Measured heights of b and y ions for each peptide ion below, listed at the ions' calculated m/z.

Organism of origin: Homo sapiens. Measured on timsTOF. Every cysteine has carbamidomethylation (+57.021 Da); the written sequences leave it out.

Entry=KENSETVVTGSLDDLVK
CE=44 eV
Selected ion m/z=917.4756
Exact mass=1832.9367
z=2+
|m/e|INTENSITY|Annotation|
|:-:|:-:|:-:|
|359.265|34|y3|
|372.188|100|b3|
|474.292|31|y4|
|588.262|55|b5|
|589.319|47|y5|
|788.378|53|b7|
|846.457|31|y8|
|887.447|65|b8|
|947.504|48|y9|
|1045.516|18|b10|
|1046.573|10|y10|
|1375.731|42|y13|
|1687.839|35|b16|
//

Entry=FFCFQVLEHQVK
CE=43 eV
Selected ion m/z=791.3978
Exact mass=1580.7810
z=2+
|m/e|INTENSITY|Annotation|
|:-:|:-:|:-:|
|295.144|18|b2|
|374.240|15|y3|
|455.175|100|b3|
|511.299|17|y4|
|602.243|25|b4|
|640.341|29|y5|
|730.302|36|b5|
|753.425|70|y6|
|829.370|22|b6|
|852.494|79|y7|
|980.552|35|y8|
|1071.497|14|b8|
|1127.621|27|y9|
|1287.651|17|y10|
//

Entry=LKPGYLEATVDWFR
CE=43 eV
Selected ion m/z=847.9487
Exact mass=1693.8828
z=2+
|m/e|INTENSITY|Annotation|
|:-:|:-:|:-:|
|242.186|17|b2|
|322.187|29|y2|
|339.239|20|b3|
|508.267|100|y3|
|559.324|28|b5|
|623.294|19|y4|
|672.408|28|b6|
|722.362|26|y5|
|801.451|24|b7|
|823.410|68|y6|
|872.488|33|b8|
|894.447|76|y7|
|973.535|12|b9|
|1023.489|91|y8|
|1072.604|32|b10|
|1136.573|38|y9|
|1187.631|16|b11|
|1299.637|8|y10|
|1356.658|21|y11|
|1453.711|37|y12|
//

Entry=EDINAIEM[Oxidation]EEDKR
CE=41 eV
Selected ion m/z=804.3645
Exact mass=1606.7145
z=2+
|m/e|INTENSITY|Annotation|
|:-:|:-:|:-:|
|303.214|72|y2|
|472.204|67|b4|
|543.241|67|b5|
|656.325|100|b6|
|676.326|53|y5|
|823.361|10|y6|
|932.403|58|b8|
|952.404|53|y7|
|1065.488|35|y8|
|1136.525|56|y9|
|1305.515|53|b11|
//

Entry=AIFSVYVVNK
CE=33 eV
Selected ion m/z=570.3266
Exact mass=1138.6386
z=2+
|m/e|INTENSITY|Annotation|
|:-:|:-:|:-:|
|261.156|53|y2|
|332.197|34|b3|
|360.224|56|y3|
|419.229|23|b4|
|459.293|26|y4|
|622.356|89|y5|
|681.361|43|b6|
|721.424|46|y6|
|808.456|75|y7|
|955.525|100|y8|
//

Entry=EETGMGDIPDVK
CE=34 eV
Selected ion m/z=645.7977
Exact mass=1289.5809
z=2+
|m/e|INTENSITY|Annotation|
|:-:|:-:|:-:|
|417.162|100|b4|
|458.261|83|y4|
|571.345|85|y5|
|686.372|90|y6|
|743.393|80|y7|
|931.455|81|y9|
//

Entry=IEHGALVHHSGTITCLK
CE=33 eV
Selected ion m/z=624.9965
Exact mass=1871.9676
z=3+
|m/e|INTENSITY|Annotation|
|:-:|:-:|:-:|
|243.134|46|b2|
|380.193|71|b3|
|420.228|61|y3|
|440.234|39|y8++|
|497.764|18|b9++|
|508.251|100|b5|
|508.763|71|y9++|
|521.275|49|y4|
|541.281|45|b10++|
|577.293|63|y10++|
|620.315|75|b12++|
|621.336|75|b6|
|634.359|65|y5|
|676.857|90|b13++|
|720.404|88|b7|
|727.381|37|b14++|
|735.407|22|y6|
|747.398|64|y14++|
|792.428|70|y7|
|815.928|67|y15++|
|857.463|37|b8|
|879.460|60|y8|
|880.449|87|y16++|
|994.522|50|b9|
|1016.519|24|y9|
|1081.554|33|b10|
|1153.578|25|y10|
|1239.623|33|b12|
//

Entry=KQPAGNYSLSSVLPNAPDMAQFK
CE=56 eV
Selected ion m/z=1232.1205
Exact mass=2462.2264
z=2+
|m/e|INTENSITY|Annotation|
|:-:|:-:|:-:|
|422.240|51|y3|
|493.277|77|y4|
|836.397|83|y7|
|907.434|52|y8|
|1046.526|40|b10|
|1118.530|49|y10|
|1231.614|100|y11|
|1232.627|42|b12|
|1504.746|29|y14|
//

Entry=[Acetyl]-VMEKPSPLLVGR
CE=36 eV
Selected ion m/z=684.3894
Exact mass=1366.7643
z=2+
|m/e|INTENSITY|Annotation|
|:-:|:-:|:-:|
|273.127|20|b2|
|331.209|29|y3|
|402.169|29|b3|
|444.293|18|y4|
|627.317|6|b5|
|654.430|12|y6|
|714.349|10|b6|
|741.462|13|y7|
|838.515|100|y8|
|924.486|12|b8|
|966.609|5|y9|
|1095.652|11|y10|
|1226.693|13|y11|
//

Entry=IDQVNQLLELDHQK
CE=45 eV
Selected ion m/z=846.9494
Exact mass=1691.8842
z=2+
|m/e|INTENSITY|Annotation|
|:-:|:-:|:-:|
|229.118|34|b2|
|357.177|100|b3|
|412.230|71|y3|
|456.245|17|b4|
|527.257|56|y4|
|570.288|25|b5|
|640.341|64|y5|
|698.347|71|b6|
|769.384|75|y6|
|811.431|10|b7|
|882.468|82|y7|
|924.515|52|b8|
|995.552|48|y8|
|1053.557|4|b9|
|1123.611|21|y9|
|1237.654|28|y10|
|1336.722|20|y11|
|1418.727|8|b12|
//

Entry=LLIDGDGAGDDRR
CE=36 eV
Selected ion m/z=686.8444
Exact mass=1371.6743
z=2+
|m/e|INTENSITY|Annotation|
|:-:|:-:|:-:|
|227.175|43|b2|
|331.220|80|y2|
|340.259|73|b3|
|446.247|65|y3|
|455.286|100|b4|
|618.295|81|y5|
|627.335|93|b6|
|746.354|27|y7|
|755.393|49|b8|
|918.402|31|y9|
|927.442|53|b10|
|1033.429|90|y10|
|1042.469|28|b11|
|1146.513|67|y11|
//